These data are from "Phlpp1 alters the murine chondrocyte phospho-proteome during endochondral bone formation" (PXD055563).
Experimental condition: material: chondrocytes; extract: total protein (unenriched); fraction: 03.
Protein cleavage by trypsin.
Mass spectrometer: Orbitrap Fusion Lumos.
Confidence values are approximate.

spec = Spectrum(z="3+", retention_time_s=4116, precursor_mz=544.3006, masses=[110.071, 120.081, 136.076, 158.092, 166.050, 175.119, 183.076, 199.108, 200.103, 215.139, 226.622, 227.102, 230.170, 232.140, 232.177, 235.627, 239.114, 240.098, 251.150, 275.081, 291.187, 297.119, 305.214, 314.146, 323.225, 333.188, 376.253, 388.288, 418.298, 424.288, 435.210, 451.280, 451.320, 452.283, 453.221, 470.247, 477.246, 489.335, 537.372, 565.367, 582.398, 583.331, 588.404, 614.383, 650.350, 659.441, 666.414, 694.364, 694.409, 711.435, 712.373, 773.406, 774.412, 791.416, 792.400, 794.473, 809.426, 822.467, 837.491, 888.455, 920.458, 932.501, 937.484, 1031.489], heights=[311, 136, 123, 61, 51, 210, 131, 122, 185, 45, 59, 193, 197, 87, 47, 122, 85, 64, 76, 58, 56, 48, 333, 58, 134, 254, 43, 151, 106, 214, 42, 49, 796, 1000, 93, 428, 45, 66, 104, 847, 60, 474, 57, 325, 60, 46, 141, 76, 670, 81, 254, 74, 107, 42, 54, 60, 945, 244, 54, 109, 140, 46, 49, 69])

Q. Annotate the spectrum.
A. Imm-H 110.07, Imm-F 120.08, y1-NH3 158.09, y1 175.12, internal-PE-CO 199.11, y4-H2O^2 226.62, internal-PE 227.10, y2 232.14, y4^2 235.63, internal-HT 239.11, internal-IH 251.15, intact tag 305.21, y3 333.19, a1 424.29, b1 452.28, y4-NH3 453.22, y4 470.25, internal-PEIH 477.25, a2 537.37, b2 565.37, y5 583.33, a3 666.41, y6-H2O 694.36, b3 694.41, y6 712.37, y7-H2O 791.42, y7-NH3 792.40, a4 794.47, y7 809.43, b4 822.47, y8-NH3 920.46, y8 937.48

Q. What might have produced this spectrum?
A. (+304.21)-FLEQPEIHTGR (confidence 0.99)

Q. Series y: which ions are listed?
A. y1, y2, y3, y4, y5, y6, y7 and y8.

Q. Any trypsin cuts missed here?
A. Count: 0.

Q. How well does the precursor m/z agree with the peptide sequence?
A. Theory gives m/z 544.3006; the error is then 0.0 ppm.